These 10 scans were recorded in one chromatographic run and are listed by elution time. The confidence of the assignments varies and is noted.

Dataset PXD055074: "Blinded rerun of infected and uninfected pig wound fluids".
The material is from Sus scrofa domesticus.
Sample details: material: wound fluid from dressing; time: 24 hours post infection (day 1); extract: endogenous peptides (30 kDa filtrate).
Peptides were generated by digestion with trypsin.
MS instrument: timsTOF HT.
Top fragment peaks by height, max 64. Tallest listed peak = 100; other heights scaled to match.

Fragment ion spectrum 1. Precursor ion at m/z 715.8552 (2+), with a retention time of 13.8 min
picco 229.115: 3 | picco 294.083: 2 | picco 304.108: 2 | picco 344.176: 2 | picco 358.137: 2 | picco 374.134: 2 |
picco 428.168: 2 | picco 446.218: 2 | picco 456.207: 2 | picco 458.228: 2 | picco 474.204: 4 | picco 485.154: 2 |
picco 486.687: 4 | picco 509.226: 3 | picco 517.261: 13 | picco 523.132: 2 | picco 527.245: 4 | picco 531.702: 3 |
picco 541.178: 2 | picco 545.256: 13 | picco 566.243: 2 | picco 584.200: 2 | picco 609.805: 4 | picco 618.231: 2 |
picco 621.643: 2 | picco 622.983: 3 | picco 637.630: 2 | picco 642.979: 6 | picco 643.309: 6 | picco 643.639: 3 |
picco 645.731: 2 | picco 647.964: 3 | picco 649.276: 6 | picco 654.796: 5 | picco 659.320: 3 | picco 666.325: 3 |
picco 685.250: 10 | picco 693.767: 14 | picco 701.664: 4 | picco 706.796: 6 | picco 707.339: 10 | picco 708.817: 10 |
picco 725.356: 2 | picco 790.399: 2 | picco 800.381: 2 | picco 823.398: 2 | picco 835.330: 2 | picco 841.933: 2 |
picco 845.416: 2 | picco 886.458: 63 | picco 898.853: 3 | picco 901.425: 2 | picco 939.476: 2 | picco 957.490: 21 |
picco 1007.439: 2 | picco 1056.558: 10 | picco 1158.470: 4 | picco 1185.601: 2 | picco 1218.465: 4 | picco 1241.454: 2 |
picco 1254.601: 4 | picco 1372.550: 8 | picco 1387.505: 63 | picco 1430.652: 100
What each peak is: y8 = 886.458 | y9 = 957.490 | b6 = 545.256 | a6 = 517.261 | y10 = 1056.558 | prec-NH3 2+ = 707.339 | b6-H2O = 527.245 | y11 = 1185.601 | b5-H2O = 456.207 | y9-H2O = 939.476
Putative IDs:
1) ASSEVAPPETDISK, probability 85%
Mods: none

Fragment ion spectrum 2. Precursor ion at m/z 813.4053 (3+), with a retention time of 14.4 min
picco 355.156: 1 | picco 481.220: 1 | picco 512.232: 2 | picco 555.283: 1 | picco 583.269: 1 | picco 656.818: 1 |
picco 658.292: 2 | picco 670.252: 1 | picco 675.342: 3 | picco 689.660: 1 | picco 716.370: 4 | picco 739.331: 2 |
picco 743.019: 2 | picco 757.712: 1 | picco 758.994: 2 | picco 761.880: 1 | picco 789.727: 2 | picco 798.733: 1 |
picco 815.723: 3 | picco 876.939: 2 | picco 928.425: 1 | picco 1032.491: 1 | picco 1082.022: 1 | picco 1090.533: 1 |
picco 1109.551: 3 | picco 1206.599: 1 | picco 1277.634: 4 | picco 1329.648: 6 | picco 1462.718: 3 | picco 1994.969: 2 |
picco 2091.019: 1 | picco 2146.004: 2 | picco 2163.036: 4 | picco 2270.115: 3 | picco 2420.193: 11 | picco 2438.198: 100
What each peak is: prec = 2438.198 | y13 = 1329.648 | b22 = 2163.036 | b13 = 1277.634 | b11 = 1109.551 | b15 = 1462.718 | y22 = 2270.115 | b22-NH3 = 2146.004 | y23 3+ = 789.727 | y10 = 1090.533 | b21 2+ = 1032.491 | b22 2+ = 1082.022 | b12 = 1206.599 | b6 = 583.269 | b4 = 355.156 | y13-NH3 2+ = 656.818 | b11 2+ = 555.283
Putative IDs:
1) APADEVKPAETPAANSDQTVAVKE, probability 90%
Mods: none

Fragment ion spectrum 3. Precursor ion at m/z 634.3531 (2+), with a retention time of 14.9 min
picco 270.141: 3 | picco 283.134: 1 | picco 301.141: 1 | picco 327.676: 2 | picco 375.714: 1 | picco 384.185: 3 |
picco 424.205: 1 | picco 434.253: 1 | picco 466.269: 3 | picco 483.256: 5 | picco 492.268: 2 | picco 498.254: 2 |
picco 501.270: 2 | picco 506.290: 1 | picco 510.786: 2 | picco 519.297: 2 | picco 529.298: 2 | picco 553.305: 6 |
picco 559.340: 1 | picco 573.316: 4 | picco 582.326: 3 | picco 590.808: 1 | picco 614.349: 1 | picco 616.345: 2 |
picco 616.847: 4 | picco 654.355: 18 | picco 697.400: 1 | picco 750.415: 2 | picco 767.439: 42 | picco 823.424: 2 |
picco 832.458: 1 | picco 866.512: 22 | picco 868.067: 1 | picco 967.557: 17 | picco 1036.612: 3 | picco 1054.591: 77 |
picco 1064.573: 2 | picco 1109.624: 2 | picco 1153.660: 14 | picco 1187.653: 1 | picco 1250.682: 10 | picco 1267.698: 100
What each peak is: prec = 1267.698 | y9 = 1054.591 | y6 = 767.439 | y7 = 866.512 | y5 = 654.355 | y8 = 967.557 | y10 = 1153.660 | y4 = 553.305 | b5-H2O = 483.256 | b4-H2O = 384.185 | y3 = 466.269 | b5 = 501.270 | y6-NH3 = 750.415 | y5 2+ = 327.676 | y6-NH3 2+ = 375.714 | b6 = 614.349 | b7-H2O = 697.400
Putative IDs:
1) NVSTVLTSKYR, probability 99%
Mods: none

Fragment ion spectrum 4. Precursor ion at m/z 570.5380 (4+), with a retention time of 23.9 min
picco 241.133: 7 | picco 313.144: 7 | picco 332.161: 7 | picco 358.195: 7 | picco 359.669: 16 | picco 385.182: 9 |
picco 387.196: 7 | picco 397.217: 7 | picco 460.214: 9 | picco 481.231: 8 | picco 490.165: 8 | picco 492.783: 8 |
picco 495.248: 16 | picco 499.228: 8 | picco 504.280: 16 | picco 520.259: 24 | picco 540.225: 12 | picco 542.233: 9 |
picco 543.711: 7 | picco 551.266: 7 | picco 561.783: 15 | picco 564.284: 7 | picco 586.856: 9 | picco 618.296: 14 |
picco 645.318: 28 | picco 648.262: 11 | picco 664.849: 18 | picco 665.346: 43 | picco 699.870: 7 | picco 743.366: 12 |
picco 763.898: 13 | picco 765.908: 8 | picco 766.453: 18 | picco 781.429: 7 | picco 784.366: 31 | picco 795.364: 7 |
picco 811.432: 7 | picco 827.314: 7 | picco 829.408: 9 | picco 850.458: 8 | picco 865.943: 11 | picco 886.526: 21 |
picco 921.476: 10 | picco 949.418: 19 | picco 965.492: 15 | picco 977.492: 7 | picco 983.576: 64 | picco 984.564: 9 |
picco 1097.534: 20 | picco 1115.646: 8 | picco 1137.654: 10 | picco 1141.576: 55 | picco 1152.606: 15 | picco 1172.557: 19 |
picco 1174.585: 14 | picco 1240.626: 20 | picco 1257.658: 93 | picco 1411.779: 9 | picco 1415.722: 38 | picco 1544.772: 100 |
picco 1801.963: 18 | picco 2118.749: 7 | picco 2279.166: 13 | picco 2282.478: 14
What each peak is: y15 = 1544.772 | y12 = 1257.658 | y14 = 1415.722 | y12-NH3 = 1240.626 | y13 2+ = 664.849 | y7 = 766.453 | y11-H2O = 1152.606 | b7-H2O = 618.296 | y17 2+ = 865.943 | y9 = 984.564 | b5-H2O = 460.214 | y9 2+ = 492.783
Putative IDs:
1) SFSGVASVESASGEAFHVGKTPK, probability 90%
Mods: none

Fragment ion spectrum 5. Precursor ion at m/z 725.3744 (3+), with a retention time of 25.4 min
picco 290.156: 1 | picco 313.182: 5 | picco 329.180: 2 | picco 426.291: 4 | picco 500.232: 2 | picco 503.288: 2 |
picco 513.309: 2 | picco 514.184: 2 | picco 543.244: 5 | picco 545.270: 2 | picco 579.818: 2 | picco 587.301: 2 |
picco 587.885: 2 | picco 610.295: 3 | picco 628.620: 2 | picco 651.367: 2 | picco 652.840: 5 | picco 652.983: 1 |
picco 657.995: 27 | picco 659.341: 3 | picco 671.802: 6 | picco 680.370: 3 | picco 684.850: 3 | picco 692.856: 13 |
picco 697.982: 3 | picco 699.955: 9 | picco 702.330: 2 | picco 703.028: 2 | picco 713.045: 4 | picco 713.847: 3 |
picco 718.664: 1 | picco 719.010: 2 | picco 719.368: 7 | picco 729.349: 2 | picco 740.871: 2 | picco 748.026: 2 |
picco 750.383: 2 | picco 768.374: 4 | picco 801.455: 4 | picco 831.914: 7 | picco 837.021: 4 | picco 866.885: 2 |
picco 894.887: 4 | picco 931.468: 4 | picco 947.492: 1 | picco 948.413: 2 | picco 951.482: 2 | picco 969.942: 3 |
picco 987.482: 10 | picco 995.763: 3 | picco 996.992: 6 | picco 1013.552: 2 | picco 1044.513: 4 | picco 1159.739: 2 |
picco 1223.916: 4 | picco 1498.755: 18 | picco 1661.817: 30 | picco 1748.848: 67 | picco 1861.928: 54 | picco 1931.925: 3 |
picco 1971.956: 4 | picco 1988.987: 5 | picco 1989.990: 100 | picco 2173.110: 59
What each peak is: y17 = 1989.990 | y15 = 1748.848 | y16 = 1861.928 | y14 = 1661.817 | y13 = 1498.755 | y12 2+ = 692.856 | prec-H2O 3+ = 719.368 | b3 = 313.182 | y17-H2O = 1971.956 | y16 2+ = 931.468 | b6-NH3 = 659.341 | b5 = 513.309 | y3-H2O = 329.180 | y13-H2O 2+ = 740.871 | y4 = 503.288 | y10 2+ = 579.818
Putative IDs:
1) AIQISYNPEDLSKPDRIQS, probability 90%
Mods: none

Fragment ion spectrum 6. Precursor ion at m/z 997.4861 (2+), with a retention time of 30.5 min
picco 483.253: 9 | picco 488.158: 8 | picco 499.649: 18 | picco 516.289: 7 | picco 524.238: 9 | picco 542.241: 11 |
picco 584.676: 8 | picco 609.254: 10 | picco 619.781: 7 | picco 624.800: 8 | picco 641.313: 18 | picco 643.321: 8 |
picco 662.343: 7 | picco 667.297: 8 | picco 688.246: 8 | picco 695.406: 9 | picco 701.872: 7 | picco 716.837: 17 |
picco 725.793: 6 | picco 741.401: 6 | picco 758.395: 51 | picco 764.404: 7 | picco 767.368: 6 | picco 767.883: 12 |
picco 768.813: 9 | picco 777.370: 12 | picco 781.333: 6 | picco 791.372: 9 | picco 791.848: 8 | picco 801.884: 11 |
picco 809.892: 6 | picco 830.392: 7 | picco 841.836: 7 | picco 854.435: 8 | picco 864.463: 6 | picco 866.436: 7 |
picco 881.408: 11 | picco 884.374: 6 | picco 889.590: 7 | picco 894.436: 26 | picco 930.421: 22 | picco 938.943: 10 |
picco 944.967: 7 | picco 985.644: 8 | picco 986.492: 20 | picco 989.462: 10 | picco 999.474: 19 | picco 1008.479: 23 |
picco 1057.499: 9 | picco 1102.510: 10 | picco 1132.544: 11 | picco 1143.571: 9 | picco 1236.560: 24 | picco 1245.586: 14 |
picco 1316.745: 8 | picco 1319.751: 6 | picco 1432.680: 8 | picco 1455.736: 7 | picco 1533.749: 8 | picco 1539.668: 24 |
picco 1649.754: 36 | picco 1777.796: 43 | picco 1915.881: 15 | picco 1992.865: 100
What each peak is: y7 = 758.395 | b18 = 1777.796 | b10 = 894.436 | b13 = 1236.560 | b11 = 1008.479 | y9 = 986.492 | PVTDEV internal = 641.313 | b6 = 483.253 | b16 = 1533.749 | b15 = 1432.680 | y6-H2O = 643.321 | a10 = 866.436
Putative IDs:
1) AGVPTGGPQENPMPVTDEVV, probability 90%
Mods: none

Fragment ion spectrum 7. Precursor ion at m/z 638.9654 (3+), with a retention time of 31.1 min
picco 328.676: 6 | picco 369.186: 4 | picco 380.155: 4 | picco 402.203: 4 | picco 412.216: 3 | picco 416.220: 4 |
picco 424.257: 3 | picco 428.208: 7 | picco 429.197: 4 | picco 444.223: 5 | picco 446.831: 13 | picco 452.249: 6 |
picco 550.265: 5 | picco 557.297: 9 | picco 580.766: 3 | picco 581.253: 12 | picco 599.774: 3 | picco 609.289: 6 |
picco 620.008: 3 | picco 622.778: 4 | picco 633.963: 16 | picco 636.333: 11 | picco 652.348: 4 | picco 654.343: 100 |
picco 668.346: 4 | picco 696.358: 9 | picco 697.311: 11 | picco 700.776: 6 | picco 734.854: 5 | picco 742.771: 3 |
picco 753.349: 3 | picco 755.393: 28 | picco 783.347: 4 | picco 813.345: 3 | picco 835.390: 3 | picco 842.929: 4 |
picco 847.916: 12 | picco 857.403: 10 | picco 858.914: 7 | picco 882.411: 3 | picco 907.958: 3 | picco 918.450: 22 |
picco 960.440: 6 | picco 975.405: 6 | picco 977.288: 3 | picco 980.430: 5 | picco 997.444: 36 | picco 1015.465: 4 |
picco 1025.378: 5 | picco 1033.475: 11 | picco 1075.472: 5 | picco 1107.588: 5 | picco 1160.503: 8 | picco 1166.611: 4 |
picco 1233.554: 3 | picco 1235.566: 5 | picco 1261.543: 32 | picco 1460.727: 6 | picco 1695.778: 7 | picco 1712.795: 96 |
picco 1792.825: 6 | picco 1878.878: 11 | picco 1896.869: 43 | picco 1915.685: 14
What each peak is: y6 = 654.343 | b14 = 1712.795 | b8 = 997.444 | b10 = 1261.543 | y7 = 755.393 | y8 = 918.450 | y9 = 1033.475 | y6-H2O = 636.333 | y5 = 557.297 | b9 = 1160.503 | b14-NH3 = 1695.778 | b15-NH3 = 1792.825 | PKPE internal = 452.249 | b8-NH3 = 980.430 | b12-H2O 2+ = 734.854 | b10-NH3 2+ = 622.778 | y13-NH3 2+ = 783.347 | y9-H2O = 1015.465 | y4 = 429.197 | a10 = 1233.554 | b7 = 882.411 | TPKP internal = 424.257 | b9 2+ = 580.766
Putative IDs:
1) GKFTDFWDYTPKPEPS, probability 90%
Mods: none

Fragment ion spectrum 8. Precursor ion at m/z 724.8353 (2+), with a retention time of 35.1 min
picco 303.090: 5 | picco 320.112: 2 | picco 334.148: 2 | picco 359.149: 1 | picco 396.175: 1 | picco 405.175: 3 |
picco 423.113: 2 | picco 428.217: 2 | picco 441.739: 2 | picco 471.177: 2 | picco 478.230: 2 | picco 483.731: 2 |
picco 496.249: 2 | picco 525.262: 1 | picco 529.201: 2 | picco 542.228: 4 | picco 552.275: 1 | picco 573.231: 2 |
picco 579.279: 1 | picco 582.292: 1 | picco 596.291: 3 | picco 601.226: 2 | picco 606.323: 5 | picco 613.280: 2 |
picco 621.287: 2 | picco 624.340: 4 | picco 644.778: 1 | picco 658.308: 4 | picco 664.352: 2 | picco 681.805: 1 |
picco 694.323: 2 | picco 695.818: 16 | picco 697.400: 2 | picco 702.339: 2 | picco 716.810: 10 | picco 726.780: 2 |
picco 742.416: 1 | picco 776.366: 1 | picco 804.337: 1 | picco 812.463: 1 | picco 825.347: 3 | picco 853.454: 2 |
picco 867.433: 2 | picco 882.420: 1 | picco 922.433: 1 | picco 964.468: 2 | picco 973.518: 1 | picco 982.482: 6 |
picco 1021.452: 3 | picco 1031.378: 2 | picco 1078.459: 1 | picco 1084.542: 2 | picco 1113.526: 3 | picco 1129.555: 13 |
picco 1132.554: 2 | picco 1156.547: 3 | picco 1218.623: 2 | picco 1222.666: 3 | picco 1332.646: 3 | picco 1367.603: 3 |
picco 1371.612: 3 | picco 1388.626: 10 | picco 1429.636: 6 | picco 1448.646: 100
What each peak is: b10 = 1129.555 | b9 = 982.482 | b6-H2O = 606.323 | b6 = 624.340 | y6 = 825.347 | y8 = 1021.452 | b8 = 853.454 | b9-H2O = 964.468 | b4 = 428.217 | b5 = 525.262
Putative IDs:
1) EQLGPVTQEFWD, probability 80%

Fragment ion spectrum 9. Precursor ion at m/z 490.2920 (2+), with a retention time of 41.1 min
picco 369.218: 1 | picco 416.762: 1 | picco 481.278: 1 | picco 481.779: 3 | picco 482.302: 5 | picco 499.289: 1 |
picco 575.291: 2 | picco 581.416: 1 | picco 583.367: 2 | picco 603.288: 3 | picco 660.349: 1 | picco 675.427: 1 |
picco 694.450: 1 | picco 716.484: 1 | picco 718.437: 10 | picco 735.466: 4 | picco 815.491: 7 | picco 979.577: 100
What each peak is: prec = 979.577 | y6-NH3 = 718.437 | y7-NH3 = 815.491 | y4 = 482.302 | y6 = 735.466 | prec-NH3 2+ = 481.779 | y3 = 369.218 | y7 2+ = 416.762
Putative IDs:
1) FPPRLPPR, probability 99%
Mods: none

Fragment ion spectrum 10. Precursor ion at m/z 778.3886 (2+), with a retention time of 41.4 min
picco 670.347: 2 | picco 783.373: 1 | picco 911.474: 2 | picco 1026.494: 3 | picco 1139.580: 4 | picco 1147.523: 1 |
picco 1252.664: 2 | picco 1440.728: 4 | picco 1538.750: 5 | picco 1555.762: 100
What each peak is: prec = 1555.762 | y9 = 1139.580 | y12 = 1440.728 | y8 = 1026.494 | y11 2+ = 670.347 | y7 = 911.474 | y10 = 1252.664 | y6 = 783.373 | b10 = 1147.523
Putative IDs:
1) DTSLLDKMQDYVK, probability 90%
Mods: none